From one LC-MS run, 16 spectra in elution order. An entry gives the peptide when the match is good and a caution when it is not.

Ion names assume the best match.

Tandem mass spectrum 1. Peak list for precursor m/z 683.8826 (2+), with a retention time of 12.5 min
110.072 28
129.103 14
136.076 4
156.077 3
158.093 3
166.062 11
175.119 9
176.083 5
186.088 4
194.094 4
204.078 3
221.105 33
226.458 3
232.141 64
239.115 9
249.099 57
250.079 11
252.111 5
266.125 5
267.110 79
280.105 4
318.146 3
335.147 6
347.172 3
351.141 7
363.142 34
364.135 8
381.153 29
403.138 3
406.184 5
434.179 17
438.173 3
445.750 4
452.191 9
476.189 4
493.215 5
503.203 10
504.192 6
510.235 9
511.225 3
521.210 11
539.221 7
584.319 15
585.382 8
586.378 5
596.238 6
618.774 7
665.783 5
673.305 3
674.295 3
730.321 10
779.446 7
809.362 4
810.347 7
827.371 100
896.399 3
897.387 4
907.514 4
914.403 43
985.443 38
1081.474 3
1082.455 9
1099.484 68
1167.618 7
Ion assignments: {"175.119": "y1 +R", "585.382": "y5", "779.446": "y7 +GH", "907.514": "y8 +Q", "1167.618": "y10 +PY", "584.319": "y10(2+)", "158.093": "y1-NH3", "445.750": "y8-NH3(2+)", "110.072": "immonium H", "136.076": "immonium Y"}
Match: AKPYQGHPTIVR
ID confidence: possible, 40%
Close rivals: n/a
Probably co-isolated: EHNASPGYYDGR (2+, m/z 683.30): y2 232.141, b2 267.110, b3 381.153, b4 452.191, y4 510.235, b5 539.221, y6 730.321, y7 827.371, y8 914.403, y9 985.443, y10 1099.484

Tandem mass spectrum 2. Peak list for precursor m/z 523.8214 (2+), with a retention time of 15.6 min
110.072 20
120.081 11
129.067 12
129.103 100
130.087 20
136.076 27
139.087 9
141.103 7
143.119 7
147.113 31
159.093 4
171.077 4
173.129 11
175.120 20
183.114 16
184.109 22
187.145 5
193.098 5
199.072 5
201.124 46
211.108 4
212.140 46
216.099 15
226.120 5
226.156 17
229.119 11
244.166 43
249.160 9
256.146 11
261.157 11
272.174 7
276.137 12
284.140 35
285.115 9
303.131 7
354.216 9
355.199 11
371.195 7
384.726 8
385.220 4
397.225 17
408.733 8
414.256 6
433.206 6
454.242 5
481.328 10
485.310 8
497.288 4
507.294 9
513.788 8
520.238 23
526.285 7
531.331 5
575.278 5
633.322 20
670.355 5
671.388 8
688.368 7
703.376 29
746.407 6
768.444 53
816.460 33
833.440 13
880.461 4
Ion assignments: {"147.113": "y1 +K", "244.166": "y2 +P", "485.310": "y4 +LQ", "129.103": "y1-H2O", "130.087": "y1-NH3", "226.156": "y2-H2O", "354.216": "y3-H2O", "355.199": "y3-NH3", "183.114": "b2-NH3", "120.081": "immonium F"}
Match: KAKSFLQPK
ID confidence: possible, 60%
Close rivals: n/a

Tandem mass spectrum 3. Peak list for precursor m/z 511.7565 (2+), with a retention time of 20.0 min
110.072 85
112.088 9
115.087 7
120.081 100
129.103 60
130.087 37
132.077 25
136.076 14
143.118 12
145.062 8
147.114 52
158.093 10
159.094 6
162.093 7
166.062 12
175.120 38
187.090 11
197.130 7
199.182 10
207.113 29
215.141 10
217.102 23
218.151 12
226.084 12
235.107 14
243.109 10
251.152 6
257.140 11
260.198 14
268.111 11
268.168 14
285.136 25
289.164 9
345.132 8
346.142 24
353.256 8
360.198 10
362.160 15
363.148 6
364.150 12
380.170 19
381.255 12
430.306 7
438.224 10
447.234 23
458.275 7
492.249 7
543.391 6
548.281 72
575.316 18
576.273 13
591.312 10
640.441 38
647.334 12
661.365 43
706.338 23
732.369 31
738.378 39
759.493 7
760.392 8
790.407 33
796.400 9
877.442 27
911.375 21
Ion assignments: {"175.120": "y1 +R", "360.198": "y3 +QG", "438.224": "y7(2+)", "447.234": "b3 +FWL", "576.273": "b4 +E", "158.093": "y1-NH3", "548.281": "a4", "112.088": "immonium R-NH3", "120.081": "immonium F", "159.094": "immonium W"}
Match: FWLESQGR
ID confidence: possible, 45%
Close rivals: n/a

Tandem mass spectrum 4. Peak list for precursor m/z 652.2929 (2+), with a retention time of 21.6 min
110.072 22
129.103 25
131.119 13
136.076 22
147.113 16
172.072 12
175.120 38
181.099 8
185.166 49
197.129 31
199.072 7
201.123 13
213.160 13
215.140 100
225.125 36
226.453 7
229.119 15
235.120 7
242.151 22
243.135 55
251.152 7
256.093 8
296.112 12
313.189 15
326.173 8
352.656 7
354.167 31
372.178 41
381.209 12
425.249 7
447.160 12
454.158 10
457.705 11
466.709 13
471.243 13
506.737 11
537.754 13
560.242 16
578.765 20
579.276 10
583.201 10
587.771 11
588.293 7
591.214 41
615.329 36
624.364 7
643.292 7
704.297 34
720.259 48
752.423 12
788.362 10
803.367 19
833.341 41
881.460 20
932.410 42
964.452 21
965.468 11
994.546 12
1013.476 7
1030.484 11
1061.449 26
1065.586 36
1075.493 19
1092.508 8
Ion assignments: nothing assigned
Match: no confident match

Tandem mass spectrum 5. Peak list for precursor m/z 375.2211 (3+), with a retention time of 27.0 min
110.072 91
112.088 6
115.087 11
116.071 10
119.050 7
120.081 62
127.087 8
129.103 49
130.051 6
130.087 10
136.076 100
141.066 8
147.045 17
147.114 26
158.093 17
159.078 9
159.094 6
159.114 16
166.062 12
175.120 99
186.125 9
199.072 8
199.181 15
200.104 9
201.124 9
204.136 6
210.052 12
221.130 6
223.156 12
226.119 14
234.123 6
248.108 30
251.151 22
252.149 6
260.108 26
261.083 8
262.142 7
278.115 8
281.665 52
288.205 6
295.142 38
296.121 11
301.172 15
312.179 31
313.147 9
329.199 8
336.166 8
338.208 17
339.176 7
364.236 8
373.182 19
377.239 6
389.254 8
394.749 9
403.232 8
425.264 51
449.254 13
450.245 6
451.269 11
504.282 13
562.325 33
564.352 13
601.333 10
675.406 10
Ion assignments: nothing assigned
Match: unidentified

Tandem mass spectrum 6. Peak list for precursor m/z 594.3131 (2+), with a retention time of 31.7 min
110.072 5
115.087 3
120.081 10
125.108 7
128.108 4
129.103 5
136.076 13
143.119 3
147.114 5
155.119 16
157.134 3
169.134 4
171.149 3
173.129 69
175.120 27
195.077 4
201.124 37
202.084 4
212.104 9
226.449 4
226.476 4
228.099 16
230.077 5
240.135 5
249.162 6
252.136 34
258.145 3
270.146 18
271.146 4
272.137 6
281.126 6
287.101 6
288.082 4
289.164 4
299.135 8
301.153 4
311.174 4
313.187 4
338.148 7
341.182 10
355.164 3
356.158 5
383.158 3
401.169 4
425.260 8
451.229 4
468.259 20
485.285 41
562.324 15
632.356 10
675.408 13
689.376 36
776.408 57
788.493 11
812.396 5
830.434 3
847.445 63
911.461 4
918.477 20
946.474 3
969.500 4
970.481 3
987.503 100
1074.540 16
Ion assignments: nothing assigned
Match: no peptide assigned
Some peaks fit a peptide that may have been co-isolated: DNGLLLHIHR (2+, m/z 594.34): y1 175.120, b2 230.077, b3 287.101, y3 425.260, y4 562.324, y5 675.408, y6 788.493

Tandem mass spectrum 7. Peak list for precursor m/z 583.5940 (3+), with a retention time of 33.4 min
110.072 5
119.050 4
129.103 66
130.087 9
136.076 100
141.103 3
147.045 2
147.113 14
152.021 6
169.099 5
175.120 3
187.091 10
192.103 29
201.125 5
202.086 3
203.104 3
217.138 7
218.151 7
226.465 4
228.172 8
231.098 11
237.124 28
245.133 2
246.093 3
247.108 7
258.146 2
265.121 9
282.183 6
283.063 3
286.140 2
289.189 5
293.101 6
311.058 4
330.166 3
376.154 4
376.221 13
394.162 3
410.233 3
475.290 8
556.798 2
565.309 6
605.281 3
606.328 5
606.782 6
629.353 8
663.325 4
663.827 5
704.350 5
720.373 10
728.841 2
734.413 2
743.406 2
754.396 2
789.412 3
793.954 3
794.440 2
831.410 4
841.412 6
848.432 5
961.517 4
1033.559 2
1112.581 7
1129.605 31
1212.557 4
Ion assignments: nothing assigned
Match: unknown

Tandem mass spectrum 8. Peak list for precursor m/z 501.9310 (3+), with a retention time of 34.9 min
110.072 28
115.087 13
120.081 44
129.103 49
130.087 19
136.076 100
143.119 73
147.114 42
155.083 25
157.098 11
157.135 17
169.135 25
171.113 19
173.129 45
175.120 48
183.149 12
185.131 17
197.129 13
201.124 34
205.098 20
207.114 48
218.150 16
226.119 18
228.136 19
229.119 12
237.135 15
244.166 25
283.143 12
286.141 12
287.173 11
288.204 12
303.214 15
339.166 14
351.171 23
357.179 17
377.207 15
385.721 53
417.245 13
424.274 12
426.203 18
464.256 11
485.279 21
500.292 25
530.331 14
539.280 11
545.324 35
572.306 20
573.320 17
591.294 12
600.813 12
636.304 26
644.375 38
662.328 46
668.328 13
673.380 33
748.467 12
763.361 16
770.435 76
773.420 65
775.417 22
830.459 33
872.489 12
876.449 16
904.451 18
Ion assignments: {"175.120": "y1 +R", "303.214": "y2 +K", "763.361": "y6", "876.449": "y7 +L", "600.813": "y10(2+) +PVQ", "205.098": "b2 +FG", "500.292": "b5 +VPV", "120.081": "immonium F"}
Match: FGVPVQLSEEDKR
ID confidence: likely, 80%
Close rivals: n/a

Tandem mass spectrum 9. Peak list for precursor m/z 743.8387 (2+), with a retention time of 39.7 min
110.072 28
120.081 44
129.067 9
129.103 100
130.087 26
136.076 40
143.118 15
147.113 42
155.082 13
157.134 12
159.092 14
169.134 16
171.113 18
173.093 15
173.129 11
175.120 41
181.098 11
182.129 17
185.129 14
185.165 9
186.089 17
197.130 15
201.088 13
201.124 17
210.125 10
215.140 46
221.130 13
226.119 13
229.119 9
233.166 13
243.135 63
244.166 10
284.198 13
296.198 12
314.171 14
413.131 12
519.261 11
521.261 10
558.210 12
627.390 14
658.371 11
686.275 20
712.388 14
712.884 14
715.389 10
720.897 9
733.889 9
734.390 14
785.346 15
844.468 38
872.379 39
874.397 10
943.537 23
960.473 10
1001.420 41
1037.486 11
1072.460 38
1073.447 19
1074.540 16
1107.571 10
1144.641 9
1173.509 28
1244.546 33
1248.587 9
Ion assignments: nothing assigned
Match: unassigned

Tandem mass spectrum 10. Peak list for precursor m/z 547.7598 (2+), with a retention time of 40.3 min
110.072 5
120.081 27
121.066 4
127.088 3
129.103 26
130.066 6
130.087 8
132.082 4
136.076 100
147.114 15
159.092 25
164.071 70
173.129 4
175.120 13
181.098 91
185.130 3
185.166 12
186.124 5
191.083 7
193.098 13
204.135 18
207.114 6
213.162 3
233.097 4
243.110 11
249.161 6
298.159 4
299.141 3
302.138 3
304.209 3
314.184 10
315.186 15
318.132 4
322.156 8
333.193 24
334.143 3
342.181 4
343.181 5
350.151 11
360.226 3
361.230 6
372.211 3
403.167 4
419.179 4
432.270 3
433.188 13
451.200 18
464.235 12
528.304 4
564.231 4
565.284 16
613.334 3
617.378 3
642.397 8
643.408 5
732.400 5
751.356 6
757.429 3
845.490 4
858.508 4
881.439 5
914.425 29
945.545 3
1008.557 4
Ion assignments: nothing assigned
Match: unidentified

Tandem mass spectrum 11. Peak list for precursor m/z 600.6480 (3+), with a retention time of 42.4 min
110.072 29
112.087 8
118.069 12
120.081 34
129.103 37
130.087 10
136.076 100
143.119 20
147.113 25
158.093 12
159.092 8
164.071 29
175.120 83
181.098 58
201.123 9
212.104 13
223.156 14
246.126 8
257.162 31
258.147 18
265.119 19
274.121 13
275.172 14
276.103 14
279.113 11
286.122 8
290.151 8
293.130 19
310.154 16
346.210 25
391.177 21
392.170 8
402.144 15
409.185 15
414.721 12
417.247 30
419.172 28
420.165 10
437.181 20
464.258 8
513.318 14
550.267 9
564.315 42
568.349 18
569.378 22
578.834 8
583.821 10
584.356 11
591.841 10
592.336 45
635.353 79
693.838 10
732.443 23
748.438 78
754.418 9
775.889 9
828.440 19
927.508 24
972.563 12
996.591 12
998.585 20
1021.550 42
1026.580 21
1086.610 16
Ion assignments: {"175.120": "y1 +R", "513.318": "y5", "257.162": "y5(2+)", "584.356": "y6 +A", "996.591": "y10", "754.418": "y15(2+)", "158.093": "y1-NH3", "265.119": "a2", "110.072": "immonium H", "112.087": "immonium R-NH3", "136.076": "immonium Y"}
Match: YESLSSHGIELAPIGAR
ID confidence: likely, 70%
Close rivals: n/a

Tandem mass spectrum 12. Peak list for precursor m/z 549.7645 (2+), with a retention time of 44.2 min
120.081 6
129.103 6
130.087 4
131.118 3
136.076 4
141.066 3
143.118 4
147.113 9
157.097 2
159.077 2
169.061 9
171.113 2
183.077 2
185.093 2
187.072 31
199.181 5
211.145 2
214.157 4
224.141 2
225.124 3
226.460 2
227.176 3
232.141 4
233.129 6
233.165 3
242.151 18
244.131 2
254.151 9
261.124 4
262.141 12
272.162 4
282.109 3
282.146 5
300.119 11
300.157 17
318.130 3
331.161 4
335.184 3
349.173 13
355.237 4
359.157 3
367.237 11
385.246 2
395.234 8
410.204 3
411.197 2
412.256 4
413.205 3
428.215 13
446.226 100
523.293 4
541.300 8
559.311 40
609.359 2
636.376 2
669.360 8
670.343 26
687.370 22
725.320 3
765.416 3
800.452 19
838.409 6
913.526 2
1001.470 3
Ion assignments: nothing assigned
Match: unidentified
Some peaks fit a peptide that may have been co-isolated: EGLLQLPSDK (2+, m/z 550.30): y1 147.113, b2 187.072, y2 262.141, b3 300.157, y3 349.173, y4 446.226, b5 541.300, y5 559.311, y6 687.370, y7 800.452

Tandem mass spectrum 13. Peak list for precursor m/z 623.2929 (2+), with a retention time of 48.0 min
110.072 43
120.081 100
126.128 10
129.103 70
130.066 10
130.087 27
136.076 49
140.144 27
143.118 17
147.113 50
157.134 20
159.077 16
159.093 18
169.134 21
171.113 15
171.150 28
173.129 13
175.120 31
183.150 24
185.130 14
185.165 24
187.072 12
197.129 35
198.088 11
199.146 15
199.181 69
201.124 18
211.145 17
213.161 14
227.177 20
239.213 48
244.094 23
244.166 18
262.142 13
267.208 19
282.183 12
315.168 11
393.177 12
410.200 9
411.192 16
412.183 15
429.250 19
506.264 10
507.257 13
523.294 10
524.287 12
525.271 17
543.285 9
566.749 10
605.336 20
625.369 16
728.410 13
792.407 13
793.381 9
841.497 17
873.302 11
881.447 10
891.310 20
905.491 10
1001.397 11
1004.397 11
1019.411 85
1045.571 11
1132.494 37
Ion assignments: nothing assigned
Match: unidentified

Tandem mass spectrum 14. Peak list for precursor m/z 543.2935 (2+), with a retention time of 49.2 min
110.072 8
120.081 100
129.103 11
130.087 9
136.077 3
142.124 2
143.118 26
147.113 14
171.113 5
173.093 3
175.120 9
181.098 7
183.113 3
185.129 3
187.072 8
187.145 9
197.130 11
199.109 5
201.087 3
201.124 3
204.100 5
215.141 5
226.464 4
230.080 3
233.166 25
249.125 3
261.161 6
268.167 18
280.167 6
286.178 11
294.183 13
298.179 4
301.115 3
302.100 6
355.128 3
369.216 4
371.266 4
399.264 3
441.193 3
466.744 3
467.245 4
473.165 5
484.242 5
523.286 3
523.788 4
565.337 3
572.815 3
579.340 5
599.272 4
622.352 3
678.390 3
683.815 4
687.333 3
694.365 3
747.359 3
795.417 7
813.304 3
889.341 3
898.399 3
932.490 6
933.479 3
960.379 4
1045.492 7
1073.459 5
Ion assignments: nothing assigned
Match: no reliable match

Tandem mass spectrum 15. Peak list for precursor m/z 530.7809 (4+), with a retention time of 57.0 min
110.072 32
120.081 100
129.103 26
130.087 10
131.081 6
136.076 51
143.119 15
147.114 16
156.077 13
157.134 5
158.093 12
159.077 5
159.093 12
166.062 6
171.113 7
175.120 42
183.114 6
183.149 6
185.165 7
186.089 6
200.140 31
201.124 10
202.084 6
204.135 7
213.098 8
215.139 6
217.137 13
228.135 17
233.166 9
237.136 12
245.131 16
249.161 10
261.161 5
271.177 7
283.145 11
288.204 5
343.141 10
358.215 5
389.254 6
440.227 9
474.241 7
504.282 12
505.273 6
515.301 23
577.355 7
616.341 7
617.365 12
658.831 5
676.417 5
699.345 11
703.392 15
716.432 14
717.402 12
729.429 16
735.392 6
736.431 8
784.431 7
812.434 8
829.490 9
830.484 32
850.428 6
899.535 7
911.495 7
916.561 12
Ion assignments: nothing assigned
Match: none found

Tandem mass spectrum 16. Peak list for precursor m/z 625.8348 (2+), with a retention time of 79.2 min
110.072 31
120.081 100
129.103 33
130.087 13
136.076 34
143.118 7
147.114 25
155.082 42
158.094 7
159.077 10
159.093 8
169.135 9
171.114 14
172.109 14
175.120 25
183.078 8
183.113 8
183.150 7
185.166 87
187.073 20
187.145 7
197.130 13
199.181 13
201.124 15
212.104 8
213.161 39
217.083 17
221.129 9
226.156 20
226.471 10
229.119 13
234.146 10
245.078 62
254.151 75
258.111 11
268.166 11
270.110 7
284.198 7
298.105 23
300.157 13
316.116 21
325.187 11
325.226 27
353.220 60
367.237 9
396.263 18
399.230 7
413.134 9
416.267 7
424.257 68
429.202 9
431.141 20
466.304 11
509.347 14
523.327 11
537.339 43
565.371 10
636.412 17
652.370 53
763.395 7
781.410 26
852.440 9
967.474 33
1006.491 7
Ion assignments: nothing assigned
Match: unidentified

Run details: Proteolytic enzyme: trypsin. These are HCD spectra.